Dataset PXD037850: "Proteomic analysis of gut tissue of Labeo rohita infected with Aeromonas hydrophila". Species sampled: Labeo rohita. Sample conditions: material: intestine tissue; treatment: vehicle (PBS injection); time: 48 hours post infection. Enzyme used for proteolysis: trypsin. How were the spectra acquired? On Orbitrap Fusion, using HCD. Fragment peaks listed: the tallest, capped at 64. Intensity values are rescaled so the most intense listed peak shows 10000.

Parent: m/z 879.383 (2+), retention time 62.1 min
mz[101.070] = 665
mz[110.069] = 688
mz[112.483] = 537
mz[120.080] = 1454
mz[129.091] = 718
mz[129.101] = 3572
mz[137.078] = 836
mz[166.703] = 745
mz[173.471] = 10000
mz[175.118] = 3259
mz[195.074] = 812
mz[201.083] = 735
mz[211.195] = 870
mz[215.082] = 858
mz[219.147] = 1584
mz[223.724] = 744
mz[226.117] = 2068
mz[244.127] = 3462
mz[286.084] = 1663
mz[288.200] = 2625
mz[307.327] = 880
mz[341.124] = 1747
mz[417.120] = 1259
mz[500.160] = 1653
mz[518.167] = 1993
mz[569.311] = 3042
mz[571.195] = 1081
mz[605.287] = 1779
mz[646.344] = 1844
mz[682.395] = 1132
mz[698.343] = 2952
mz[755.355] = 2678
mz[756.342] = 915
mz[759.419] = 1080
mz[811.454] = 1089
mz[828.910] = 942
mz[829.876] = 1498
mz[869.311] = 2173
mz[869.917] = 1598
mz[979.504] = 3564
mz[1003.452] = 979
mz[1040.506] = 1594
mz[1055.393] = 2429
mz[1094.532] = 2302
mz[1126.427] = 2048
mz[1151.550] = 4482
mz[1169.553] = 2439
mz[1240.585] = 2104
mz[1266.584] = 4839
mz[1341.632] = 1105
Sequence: C(pyrocam)AAMTAENDEIGSHIR - likely
Neutral mass: 1756.751 Da
Fragment matches: {"175.118": "y1", "288.200": "y2", "569.311": "y5", "682.395": "y6", "1040.506": "y9", "1169.553": "y10", "1240.585": "y11", "1341.632": "y12", "286.084": "b3", "417.120": "b4", "518.167": "b5", "500.160": "b5-18", "571.195": "b6-18", "110.069": "immonium H"}